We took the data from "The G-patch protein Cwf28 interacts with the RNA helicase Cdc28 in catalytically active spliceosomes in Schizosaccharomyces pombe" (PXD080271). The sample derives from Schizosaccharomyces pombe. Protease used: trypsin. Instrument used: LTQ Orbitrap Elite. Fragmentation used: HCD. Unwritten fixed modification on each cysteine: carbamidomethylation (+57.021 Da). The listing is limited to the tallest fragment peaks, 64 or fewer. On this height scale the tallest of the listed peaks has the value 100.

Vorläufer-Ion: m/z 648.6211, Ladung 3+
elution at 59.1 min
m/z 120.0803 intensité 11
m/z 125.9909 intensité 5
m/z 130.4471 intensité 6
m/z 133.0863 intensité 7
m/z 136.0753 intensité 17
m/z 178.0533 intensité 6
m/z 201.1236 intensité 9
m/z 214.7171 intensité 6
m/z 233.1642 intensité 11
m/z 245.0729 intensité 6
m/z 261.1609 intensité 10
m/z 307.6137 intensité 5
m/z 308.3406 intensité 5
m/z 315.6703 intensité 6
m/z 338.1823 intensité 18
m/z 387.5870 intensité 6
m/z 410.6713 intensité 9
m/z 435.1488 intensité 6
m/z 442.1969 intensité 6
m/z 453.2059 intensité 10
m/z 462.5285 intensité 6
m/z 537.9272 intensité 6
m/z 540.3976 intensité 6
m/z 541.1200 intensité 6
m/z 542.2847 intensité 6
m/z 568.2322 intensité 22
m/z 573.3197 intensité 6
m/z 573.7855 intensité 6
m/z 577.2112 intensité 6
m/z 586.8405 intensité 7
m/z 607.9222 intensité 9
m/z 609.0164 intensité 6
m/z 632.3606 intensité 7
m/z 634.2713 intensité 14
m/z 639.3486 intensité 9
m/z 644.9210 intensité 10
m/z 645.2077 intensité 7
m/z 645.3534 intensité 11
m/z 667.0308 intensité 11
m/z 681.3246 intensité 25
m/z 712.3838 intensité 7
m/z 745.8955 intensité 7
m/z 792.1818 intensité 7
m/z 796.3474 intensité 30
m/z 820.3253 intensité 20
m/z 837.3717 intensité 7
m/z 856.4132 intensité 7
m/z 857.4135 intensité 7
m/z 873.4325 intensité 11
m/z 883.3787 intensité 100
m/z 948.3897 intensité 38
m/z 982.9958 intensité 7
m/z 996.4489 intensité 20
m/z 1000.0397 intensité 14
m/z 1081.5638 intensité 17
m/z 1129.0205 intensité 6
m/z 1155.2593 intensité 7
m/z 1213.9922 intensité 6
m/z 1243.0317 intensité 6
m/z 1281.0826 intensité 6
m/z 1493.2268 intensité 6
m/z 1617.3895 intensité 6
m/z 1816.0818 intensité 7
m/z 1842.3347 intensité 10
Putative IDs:
#1 LFEDEGEQISDIDDYR 99%
Formula: C83H122N20O34 | Precursor mass error: -0.9 ppm | Matched intensity: 51% | Backbone bonds with an ion: 10 of 15 | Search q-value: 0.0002 | Protein's organism: Schizosaccharomyces pombe | Observed mass: 1942.841 Da
Fragment assignments: immonium F at 120.0803 | immonium Y at 136.0753 | internal-IS at 201.1236 | a2 at 233.1642 | b2 at 261.1609 | y2 at 338.1823 | y7 2+ at 442.1969 | y3 at 453.2059 | y4 at 568.2322 | b5 at 634.2713 | y5 at 681.3246 | y6 at 796.3474 | b7 at 820.3253 | y7 at 883.3787 | b8 at 948.3897 | y8 at 996.4489